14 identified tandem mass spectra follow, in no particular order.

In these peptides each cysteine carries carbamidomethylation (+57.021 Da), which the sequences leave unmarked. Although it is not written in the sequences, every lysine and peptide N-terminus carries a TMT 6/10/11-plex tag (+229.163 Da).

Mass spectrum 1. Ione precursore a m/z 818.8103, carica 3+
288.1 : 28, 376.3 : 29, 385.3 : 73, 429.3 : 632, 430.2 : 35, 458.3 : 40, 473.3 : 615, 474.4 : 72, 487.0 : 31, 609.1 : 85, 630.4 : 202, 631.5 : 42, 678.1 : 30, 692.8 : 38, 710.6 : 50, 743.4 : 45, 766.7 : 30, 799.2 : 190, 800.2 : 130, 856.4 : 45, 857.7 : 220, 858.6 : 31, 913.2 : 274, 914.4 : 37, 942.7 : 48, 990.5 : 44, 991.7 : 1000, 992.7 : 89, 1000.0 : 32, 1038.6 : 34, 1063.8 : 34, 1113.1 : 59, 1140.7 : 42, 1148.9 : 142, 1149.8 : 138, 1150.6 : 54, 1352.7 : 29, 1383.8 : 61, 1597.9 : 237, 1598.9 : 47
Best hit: VEGDLKGPEVDIRDPK
Confidence: 99%
Close rivals: none in contention
Elemental formula: C100[13C]12H187N24[15N]3O33 | Calculated monoisotopic mass: 2453.4098 Da | Matched intensity: 78% | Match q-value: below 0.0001 | Precursor neutral mass: 2453.409 Da
Fragment ions: [(376.3, "y1"), (473.3, "y2"), (857.7, "y5"), (429.3, "y5++"), (487.0, "y6++"), (678.1, "y10++"), (913.2, "y12++"), (609.1, "y12+++"), (1063.8, "y15++"), (458.3, "b2"), (630.4, "b4"), (743.4, "b5"), (1383.8, "b9"), (1597.9, "b11"), (799.2, "b11++"), (991.7, "b14++"), (1140.7, "b7-NH3"), (474.4, "y2 iso1"), (631.5, "b4 iso1"), (858.6, "y5 iso1"), (1598.9, "b11 iso1")]

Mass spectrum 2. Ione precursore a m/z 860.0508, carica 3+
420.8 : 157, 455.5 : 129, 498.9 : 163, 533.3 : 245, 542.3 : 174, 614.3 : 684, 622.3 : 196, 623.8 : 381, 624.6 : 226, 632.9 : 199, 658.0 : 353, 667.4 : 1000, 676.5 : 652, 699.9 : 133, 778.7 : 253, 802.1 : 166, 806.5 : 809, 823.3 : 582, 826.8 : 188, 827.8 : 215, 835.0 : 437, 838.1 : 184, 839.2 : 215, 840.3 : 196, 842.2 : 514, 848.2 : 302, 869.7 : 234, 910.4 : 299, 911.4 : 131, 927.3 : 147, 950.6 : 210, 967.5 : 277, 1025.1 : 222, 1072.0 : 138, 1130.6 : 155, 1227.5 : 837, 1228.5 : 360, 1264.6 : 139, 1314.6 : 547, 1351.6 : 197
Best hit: HGSGSGQSSSYSPYGSGSGWSSSR
Confidence: 90%
Close rivals: none in contention
Elemental formula: C104[13C]4H157N32[15N]O41 | Calculated monoisotopic mass: 2577.1319 Da | Matched intensity: 66% | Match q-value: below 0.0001 | Precursor neutral mass: 2577.131 Da
Fragment ions: [(622.3, "y5"), (823.3, "y8"), (910.4, "y9"), (967.5, "y10"), (1130.6, "y11"), (1227.5, "y12"), (614.3, "y12++"), (1314.6, "y13"), (658.0, "y13++"), (420.8, "b7++"), (1264.6, "b11"), (632.9, "b11++"), (1351.6, "b12"), (676.5, "b12++"), (806.5, "b14++"), (835.0, "b15++"), (950.6, "b18++"), (1072.0, "b20++"), (667.4, "b12-H2O++"), (911.4, "y9 iso1"), (1228.5, "y12 iso1")]

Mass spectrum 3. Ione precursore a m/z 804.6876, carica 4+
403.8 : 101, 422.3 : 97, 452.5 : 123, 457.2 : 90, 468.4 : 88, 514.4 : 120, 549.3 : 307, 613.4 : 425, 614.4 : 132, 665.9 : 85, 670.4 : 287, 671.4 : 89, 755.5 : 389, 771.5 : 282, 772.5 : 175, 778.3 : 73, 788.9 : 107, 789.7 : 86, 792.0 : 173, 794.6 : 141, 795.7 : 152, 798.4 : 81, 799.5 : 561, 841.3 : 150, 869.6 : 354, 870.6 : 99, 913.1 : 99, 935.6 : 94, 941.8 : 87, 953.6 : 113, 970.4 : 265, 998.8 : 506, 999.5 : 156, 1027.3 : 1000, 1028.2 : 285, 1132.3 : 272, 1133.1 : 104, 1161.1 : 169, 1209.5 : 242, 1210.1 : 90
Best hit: GGLGVGEPGPLGGGGSGGPQMGLPPPPPALRPR
Confidence: 99%
Close rivals: none in contention
Elemental formula: C139[13C]4H232N41[15N]O40S | Calculated monoisotopic mass: 3214.7236 Da | Matched intensity: 76% | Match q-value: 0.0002 | Precursor neutral mass: 3214.721 Da
Fragment ions: [(403.8, "y7++"), (452.5, "y8++"), (549.3, "y10++"), (841.3, "y16++"), (869.6, "y17++"), (913.1, "y18++"), (941.8, "y19++"), (970.4, "y20++"), (998.8, "y21++"), (1027.3, "y22++"), (1132.3, "y24++"), (755.5, "y24+++"), (1161.1, "y25++"), (1209.5, "y26++"), (457.2, "b3"), (514.4, "b4"), (613.4, "b5"), (670.4, "b6"), (799.5, "b7"), (953.6, "b9"), (935.6, "b9-H2O"), (771.5, "a7"), (614.4, "b5 iso1"), (671.4, "b6 iso1")]

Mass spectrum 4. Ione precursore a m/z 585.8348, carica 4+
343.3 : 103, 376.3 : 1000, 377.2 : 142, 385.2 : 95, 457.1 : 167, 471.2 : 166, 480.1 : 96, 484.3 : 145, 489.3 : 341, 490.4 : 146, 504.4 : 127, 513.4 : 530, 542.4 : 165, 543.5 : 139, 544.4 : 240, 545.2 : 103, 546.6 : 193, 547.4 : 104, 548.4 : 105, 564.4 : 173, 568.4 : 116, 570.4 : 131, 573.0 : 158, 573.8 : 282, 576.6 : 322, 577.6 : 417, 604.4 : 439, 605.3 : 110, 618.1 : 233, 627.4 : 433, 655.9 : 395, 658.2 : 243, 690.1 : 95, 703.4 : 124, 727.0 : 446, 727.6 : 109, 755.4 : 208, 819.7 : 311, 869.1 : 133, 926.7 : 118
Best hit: IQAPSADLEVQAGQVDLK
Confidence: 99%
Close rivals: none in contention
Elemental formula: C97[13C]8H176N24[15N]2O33 | Calculated monoisotopic mass: 2339.3102 Da | Matched intensity: 61% | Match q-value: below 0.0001 | Precursor neutral mass: 2339.310 Da
Fragment ions: [(376.3, "y1"), (489.3, "y2"), (604.4, "y3"), (703.4, "y4"), (544.4, "y8++"), (343.3, "b1"), (471.2, "b2"), (542.4, "b3"), (513.4, "b8++"), (577.6, "b9++"), (627.4, "b10++"), (727.0, "b12++"), (755.4, "b13++"), (819.7, "b14++"), (869.1, "b15++"), (926.7, "b16++ or y16-H2O++"), (377.2, "y1 iso1"), (490.4, "y2 iso1"), (605.3, "y3 iso1")]

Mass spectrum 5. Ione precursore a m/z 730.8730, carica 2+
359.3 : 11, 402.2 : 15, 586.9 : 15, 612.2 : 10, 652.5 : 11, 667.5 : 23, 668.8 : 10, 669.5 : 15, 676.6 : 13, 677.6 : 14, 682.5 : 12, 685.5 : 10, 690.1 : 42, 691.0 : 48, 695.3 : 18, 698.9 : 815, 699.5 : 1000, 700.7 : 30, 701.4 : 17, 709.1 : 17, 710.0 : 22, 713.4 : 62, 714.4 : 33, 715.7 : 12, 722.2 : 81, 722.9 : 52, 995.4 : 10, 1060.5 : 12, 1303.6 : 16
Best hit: ETSM[Oxidation]VHELNR
Confidence: 90%
Close rivals: none in contention
Elemental formula: C57[13C]4H102N17[15N]O21S | Calculated monoisotopic mass: 1459.7292 Da | Matched intensity: 3% | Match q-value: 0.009 | Precursor neutral mass: 1459.731 Da
Fragment ions: [(722.2, "parent-H2O++")]

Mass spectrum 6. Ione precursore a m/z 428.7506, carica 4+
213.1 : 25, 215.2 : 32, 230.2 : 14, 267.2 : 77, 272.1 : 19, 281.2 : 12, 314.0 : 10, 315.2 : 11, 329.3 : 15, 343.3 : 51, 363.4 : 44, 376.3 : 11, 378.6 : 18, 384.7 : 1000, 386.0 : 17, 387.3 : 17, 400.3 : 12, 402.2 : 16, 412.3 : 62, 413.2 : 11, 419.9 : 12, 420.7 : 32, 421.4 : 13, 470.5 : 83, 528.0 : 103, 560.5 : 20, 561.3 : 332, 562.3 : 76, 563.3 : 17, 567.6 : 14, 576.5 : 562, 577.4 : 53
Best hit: ISMPDVDLHVK
Confidence: 99%
Close rivals: none in contention
Elemental formula: C71[13C]8H132N16[15N]2O21S | Calculated monoisotopic mass: 1710.9744 Da | Matched intensity: 82% | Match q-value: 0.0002 | Precursor neutral mass: 1710.973 Da
Fragment ions: [(363.4, "y4++"), (420.7, "y5++"), (470.5, "y6++"), (528.0, "y7++"), (576.5, "y8++"), (384.7, "y8+++"), (343.3, "b1"), (561.3, "b3"), (562.3, "b3 iso1")]

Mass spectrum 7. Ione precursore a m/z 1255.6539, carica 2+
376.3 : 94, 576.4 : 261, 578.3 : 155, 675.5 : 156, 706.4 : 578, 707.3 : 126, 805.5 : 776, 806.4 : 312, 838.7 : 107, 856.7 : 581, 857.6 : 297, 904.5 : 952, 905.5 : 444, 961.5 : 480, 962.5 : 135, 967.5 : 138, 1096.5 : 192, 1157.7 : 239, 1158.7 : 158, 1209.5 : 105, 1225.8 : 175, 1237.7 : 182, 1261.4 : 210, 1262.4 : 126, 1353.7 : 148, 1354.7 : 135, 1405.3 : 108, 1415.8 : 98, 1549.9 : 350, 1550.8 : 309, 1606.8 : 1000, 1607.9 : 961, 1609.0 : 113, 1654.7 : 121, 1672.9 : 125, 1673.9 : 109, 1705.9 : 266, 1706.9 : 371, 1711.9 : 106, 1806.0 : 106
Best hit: SSSSQVVGPVQEEEYVAEK
Confidence: 99%
Close rivals: none in contention
Elemental formula: C103[13C]8H178N24[15N]2O39 | Calculated monoisotopic mass: 2509.2954 Da | Matched intensity: 78% | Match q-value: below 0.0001 | Precursor neutral mass: 2509.293 Da
Fragment ions: [(576.4, "y3"), (675.5, "y4"), (838.7, "y5"), (967.5, "y6"), (1096.5, "y7"), (1225.8, "y8"), (1353.7, "y9"), (1549.9, "y11"), (1606.8, "y12"), (1705.9, "y13"), (578.3, "b4"), (706.4, "b5"), (805.5, "b6"), (904.5, "b7"), (961.5, "b8"), (1157.7, "b10"), (1672.9, "b14"), (376.3, "y1 or a2"), (707.3, "b5 iso1"), (806.4, "b6 iso1"), (905.5, "b7 iso1"), (962.5, "b8 iso1"), (1158.7, "b10 iso1"), (1354.7, "y9 iso1"), (1550.8, "y11 iso1"), (1607.9, "y12 iso1"), (1673.9, "b14 iso1")]

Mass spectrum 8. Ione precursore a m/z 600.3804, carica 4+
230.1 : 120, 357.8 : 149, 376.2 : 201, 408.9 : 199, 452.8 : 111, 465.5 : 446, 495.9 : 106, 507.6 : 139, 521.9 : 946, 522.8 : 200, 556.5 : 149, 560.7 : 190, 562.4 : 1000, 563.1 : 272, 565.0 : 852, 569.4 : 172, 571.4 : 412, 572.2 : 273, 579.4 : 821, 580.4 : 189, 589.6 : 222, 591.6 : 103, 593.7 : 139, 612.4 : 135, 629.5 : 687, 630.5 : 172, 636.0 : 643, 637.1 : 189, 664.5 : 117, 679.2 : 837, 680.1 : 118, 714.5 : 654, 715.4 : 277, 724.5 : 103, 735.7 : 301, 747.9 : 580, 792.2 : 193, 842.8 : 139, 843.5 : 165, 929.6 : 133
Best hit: RESLTLIVEGKPQIK
Confidence: 99%
Close rivals: none in contention
Elemental formula: C100[13C]12H195N24[15N]3O29 | Calculated monoisotopic mass: 2397.4928 Da | Matched intensity: 55% | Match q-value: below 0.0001 | Precursor neutral mass: 2397.492 Da
Fragment ions: [(376.2, "y1"), (714.5, "y4"), (357.8, "y4++"), (565.0, "y6++"), (629.5, "y7++"), (679.2, "y8++"), (735.7, "y9++"), (792.2, "y10++"), (842.8, "y11++"), (408.9, "b5++"), (929.6, "b6"), (465.5, "b6++"), (521.9, "b7++"), (571.4, "b8++"), (636.0, "b9++"), (664.5, "b10++"), (843.5, "b11++")]

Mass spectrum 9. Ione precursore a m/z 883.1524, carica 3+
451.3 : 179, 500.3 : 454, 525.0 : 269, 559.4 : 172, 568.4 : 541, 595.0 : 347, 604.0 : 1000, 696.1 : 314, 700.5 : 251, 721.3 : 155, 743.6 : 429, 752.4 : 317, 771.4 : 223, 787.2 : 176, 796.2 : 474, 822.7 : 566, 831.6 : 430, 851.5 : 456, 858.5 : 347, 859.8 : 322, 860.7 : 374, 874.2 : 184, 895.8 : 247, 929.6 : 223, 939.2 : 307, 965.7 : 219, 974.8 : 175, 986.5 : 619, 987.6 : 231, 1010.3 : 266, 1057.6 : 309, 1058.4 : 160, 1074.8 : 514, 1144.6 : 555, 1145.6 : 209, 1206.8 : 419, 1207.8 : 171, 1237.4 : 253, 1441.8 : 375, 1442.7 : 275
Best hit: KQSVFSAPSLSAGASAAEPLDR
Confidence: 99%
Close rivals: none in contention
Elemental formula: C110[13C]8H193N29[15N]2O37 | Calculated monoisotopic mass: 2646.4383 Da | Matched intensity: 88% | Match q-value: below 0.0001 | Precursor neutral mass: 2646.435 Da
Fragment ions: [(500.3, "y4"), (700.5, "y6"), (771.4, "y7"), (858.5, "y8"), (929.6, "y9"), (986.5, "y10"), (1057.6, "y11"), (1144.6, "y12"), (1441.8, "y15"), (721.3, "y15++"), (874.2, "y18++"), (451.3, "b4++"), (525.0, "b5++"), (568.4, "b6++"), (1206.8, "b7"), (604.0, "b7++"), (696.1, "b9++"), (752.4, "b10++"), (796.2, "b11++"), (831.6, "b12++"), (859.8, "b13++"), (895.8, "b14++"), (939.2, "b15++"), (974.8, "b16++"), (1010.3, "b17++"), (1074.8, "b18++"), (1237.4, "b21++"), (787.2, "b11-H2O++"), (822.7, "b12-H2O++"), (965.7, "b16-H2O++"), (559.4, "a1"), (987.6, "y10 iso1"), (1058.4, "y11 iso1"), (1145.6, "y12 iso1"), (1207.8, "b7 iso1"), (1442.7, "y15 iso1")]

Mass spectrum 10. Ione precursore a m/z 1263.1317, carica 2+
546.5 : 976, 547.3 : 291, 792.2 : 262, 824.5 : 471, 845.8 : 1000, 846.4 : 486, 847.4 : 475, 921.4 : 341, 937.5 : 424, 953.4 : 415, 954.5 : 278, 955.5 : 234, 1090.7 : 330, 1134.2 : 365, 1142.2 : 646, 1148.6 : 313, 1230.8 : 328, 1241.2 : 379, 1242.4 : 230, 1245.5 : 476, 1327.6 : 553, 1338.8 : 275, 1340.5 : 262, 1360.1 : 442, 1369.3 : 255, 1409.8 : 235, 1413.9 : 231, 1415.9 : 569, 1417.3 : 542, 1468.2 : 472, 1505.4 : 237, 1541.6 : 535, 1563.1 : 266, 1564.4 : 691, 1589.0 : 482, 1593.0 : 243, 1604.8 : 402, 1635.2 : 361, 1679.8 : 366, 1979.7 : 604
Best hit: SCTTLENYNFELYDGLK
Confidence: 90%
Close rivals: none in contention
Elemental formula: C107[13C]8H175N23[15N]2O36S | Calculated monoisotopic mass: 2524.2561 Da | Matched intensity: 24% | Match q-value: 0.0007 | Precursor neutral mass: 2524.249 Da
Fragment ions: [(546.5, "y3"), (824.5, "y5"), (937.5, "y6"), (1327.6, "y9"), (1604.8, "y11"), (792.2, "b5"), (921.4, "b6"), (1979.7, "b14")]

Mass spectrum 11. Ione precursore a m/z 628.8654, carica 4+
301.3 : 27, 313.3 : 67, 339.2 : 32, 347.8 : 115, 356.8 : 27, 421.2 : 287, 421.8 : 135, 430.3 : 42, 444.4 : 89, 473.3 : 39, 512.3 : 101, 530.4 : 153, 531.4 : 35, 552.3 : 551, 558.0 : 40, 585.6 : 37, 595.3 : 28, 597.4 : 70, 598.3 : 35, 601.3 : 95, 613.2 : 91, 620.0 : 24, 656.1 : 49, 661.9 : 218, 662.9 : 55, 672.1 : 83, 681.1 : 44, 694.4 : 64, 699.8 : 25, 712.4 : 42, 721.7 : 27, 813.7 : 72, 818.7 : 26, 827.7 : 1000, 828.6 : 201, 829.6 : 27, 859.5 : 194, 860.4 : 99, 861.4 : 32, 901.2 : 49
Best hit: APNISM[Oxidation]PDVDLNLKGPK
Confidence: 99%
Close rivals: none in contention
Elemental formula: C103[13C]12H193N24[15N]3O32S | Calculated monoisotopic mass: 2511.4339 Da | Matched intensity: 62% | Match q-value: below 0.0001 | Precursor neutral mass: 2511.432 Da
Fragment ions: [(473.3, "y2"), (530.4, "y3"), (444.4, "y4++"), (558.0, "y6++"), (672.1, "y8++"), (721.7, "y9++"), (827.7, "y11++"), (552.3, "y11+++"), (901.2, "y12++"), (601.3, "y12+++"), (301.3, "b1"), (512.3, "b3"), (712.4, "b5"), (859.5, "b6"), (813.7, "b13++"), (694.4, "b5-H2O"), (531.4, "y3 iso1"), (860.4, "b6 iso1")]

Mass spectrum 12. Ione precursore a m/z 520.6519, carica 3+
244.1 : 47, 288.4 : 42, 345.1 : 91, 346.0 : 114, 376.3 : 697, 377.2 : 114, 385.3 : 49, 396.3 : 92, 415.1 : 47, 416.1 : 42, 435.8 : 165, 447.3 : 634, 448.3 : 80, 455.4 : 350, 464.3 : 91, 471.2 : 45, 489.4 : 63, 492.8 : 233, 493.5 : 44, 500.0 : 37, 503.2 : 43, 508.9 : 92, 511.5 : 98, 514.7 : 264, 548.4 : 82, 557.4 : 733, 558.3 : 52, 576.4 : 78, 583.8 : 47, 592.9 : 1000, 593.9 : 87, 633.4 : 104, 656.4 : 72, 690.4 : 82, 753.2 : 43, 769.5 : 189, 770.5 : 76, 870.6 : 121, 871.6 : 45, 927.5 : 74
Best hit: LELALTGGEAK
Confidence: 99%
Close rivals: none in contention
Elemental formula: C64[13C]8H124N14[15N]2O21 | Calculated monoisotopic mass: 1558.9336 Da | Matched intensity: 86% | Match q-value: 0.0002 | Precursor neutral mass: 1558.934 Da
Fragment ions: [(376.3, "y1"), (447.3, "y2"), (576.4, "y3"), (633.4, "y4"), (690.4, "y5"), (346.0, "y5++"), (396.3, "y6++"), (656.4, "b4"), (769.5, "b5"), (385.3, "b5++"), (870.6, "b6"), (435.8, "b6++"), (927.5, "b7"), (464.3, "b7++"), (492.8, "b8++"), (592.9, "b10++"), (455.4, "b7-H2O++"), (548.4, "b9-H2O++"), (557.4, "a3 or b9++"), (514.7, "parent-H2O+++"), (377.2, "y1 iso1"), (448.3, "y2 iso1"), (770.5, "b5 iso1"), (871.6, "b6 iso1")]

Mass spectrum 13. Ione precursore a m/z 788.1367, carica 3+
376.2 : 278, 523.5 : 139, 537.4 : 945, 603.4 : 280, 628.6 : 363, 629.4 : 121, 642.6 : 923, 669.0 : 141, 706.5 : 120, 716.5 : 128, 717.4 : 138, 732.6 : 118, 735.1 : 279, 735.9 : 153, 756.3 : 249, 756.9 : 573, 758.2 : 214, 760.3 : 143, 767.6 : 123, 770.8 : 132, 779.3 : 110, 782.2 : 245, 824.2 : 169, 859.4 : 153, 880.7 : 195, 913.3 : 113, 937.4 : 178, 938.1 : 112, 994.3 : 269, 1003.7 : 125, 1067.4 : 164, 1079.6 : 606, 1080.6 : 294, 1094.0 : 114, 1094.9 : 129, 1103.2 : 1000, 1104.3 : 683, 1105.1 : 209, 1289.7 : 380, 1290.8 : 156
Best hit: GSGTAIKPLPSYENLK
Confidence: 99%
Close rivals: none in contention
Elemental formula: C99[13C]12H183N22[15N]3O30 | Calculated monoisotopic mass: 2361.3876 Da | Matched intensity: 45% | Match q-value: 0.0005 | Precursor neutral mass: 2361.388 Da
Fragment ions: [(376.2, "y1"), (732.6, "y4"), (1079.6, "y7"), (1289.7, "y9"), (824.2, "y10++"), (716.5, "b6"), (537.4, "b7++"), (642.6, "b9++"), (994.3, "b15++"), (603.4, "b5 or y3"), (880.7, "y11++ or b13++"), (782.2, "parent-H2O+++"), (1080.6, "y7 iso1"), (1290.8, "y9 iso1")]

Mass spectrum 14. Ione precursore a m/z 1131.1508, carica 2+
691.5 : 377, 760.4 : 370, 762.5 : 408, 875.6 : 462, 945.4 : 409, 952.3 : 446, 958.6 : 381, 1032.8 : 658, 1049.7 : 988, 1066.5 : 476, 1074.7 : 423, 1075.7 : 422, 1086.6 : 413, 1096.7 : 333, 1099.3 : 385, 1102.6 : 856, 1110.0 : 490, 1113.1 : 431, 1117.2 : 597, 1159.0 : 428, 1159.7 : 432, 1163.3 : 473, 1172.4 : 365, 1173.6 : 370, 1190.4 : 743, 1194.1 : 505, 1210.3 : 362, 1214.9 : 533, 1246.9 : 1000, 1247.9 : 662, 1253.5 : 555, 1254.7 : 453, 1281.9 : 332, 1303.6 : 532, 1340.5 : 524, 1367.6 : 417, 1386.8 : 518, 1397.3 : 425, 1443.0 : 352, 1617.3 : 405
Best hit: ISVMGGEQAANVLATITK
Confidence: 90%
Close rivals: none in contention
Elemental formula: C93[13C]8H175N23[15N]2O30S | Calculated monoisotopic mass: 2260.2866 Da | Matched intensity: 17% | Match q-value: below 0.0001 | Precursor neutral mass: 2260.287 Da
Fragment ions: [(691.5, "y4"), (762.5, "y5"), (875.6, "y6"), (1159.7, "y9"), (1102.6, "b9"), (1173.6, "b10"), (1386.8, "b12")]

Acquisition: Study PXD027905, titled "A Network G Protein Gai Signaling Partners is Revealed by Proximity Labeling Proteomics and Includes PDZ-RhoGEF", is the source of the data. Sample: Homo sapiens. The study used BioID2 proximity labeling in intact cells to find proteins that selectively interact with the GTP-bound (active) form of Gαi1. Biotinylated proteins from cells expressing BioID2-tagged Gαi1 constructs, including a constitutively active mutant, were compared by TMT 10-plex quantitative proteomics. All conditions are multiplexed in one pooled, fractionated sample. The protease here was trypsin. MS2 spectra: CID, acquired on Orbitrap Fusion. Low-resolution MS/MS; allow 0.5 m/z on fragment masses.